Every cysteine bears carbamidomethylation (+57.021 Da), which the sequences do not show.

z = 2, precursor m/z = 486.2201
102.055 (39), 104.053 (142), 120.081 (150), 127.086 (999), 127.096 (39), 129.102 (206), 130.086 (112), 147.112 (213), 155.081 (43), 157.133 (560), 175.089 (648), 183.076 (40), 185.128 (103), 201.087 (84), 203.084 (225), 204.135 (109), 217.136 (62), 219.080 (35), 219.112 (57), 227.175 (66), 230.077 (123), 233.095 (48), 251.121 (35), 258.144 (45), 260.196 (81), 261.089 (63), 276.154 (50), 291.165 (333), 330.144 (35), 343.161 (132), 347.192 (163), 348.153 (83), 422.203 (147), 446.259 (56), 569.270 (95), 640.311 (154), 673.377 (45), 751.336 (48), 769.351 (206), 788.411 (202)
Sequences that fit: {"AMEAFMSGK": "98%"}
Elemental formula: C41H66N10O13S2
Neutral mass: 970.426 Da
Residues whose order the peaks leave open: A1-M2
Marked peaks: 102.055 [immonium E]; 104.053 [immonium M]; 120.081 [immonium F]; 129.102 [y1-H2O]; 130.086 [y1-NH3]; 147.112 [y1]; 175.089 [a2]; 183.076 [internal EA-H2O]; 201.087 [internal EA]; 203.084 [b2]; 204.135 [y2]; 219.080 [internal MS]; 219.112 [internal AF]; 233.095 [internal ME-CO]; 261.089 [internal ME]; 291.165 [y3]; 330.144 [internal EAF-H2O]; 348.153 [internal EAF]; 422.203 [y4]; 569.270 [y5]; 640.311 [y6]; 751.336 [y7-H2O]; 769.351 [y7]

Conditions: Peptides were produced with trypsin as the protease. Spectra were acquired by HCD fragmentation; the instrument was Q Exactive.